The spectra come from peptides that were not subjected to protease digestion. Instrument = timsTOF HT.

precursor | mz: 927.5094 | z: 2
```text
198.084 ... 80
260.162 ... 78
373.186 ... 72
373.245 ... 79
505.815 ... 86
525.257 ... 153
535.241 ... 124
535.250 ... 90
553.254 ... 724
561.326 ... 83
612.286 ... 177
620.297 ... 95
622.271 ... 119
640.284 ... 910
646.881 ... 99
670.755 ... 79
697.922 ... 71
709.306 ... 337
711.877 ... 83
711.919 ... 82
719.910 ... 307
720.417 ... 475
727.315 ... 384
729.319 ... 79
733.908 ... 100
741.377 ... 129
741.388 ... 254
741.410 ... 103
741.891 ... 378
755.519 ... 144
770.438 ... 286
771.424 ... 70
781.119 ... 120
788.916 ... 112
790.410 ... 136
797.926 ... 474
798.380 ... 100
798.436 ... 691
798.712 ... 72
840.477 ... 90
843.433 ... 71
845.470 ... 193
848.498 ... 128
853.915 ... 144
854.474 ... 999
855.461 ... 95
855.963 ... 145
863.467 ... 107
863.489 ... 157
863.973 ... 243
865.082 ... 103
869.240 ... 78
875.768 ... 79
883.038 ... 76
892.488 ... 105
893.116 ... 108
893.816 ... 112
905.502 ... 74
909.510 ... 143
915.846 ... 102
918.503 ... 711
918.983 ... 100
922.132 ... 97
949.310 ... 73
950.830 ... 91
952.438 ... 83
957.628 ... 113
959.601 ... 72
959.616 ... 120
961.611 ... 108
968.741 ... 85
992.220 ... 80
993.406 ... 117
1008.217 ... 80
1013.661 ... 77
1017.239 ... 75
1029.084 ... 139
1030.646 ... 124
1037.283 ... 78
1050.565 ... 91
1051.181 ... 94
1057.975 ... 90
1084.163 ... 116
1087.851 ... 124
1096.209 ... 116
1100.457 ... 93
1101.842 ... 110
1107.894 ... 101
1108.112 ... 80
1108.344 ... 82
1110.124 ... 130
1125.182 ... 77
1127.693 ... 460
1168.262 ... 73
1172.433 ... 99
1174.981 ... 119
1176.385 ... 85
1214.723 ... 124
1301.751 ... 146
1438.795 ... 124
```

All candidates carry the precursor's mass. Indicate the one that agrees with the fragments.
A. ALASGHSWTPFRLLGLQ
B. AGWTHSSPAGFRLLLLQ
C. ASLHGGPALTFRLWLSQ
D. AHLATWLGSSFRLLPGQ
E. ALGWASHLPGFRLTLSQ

It's B: AGWTHSSPAGFRLLLLQ. The b and y ion matches total 3 for A, 19 for B, 2 for C, 1 for D and 2 for E.

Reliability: 99%
What each peak is: 260.162 -> y2, 373.186 -> PAGF internal, 373.245 -> y3, 525.257 -> a5, 535.241 -> b5-H2O, 553.254 -> b5, 612.286 -> a6, 622.271 -> b6-H2O, 640.284 -> b6, 709.306 -> b7-H2O, 719.910 -> y13^2+, 720.417 -> y13^2+ M+1, 727.315 -> b7, 741.388 -> b14^2+, 741.891 -> b14^2+ M+1, 755.519 -> y6, 770.438 -> y14^2+, 788.916 -> b15-H2O^2+, 797.926 -> b15^2+, 845.470 -> b16-H2O^2+, 854.474 -> b16^2+, 863.467 -> y15^2+, 918.503 -> p-H2O^2+, 918.983 -> p-NH3^2+, 952.438 -> b10, 959.601 -> y8, 1030.646 -> y9, 1127.693 -> y10, 1214.723 -> y11, 1301.751 -> y12, 1438.795 -> y13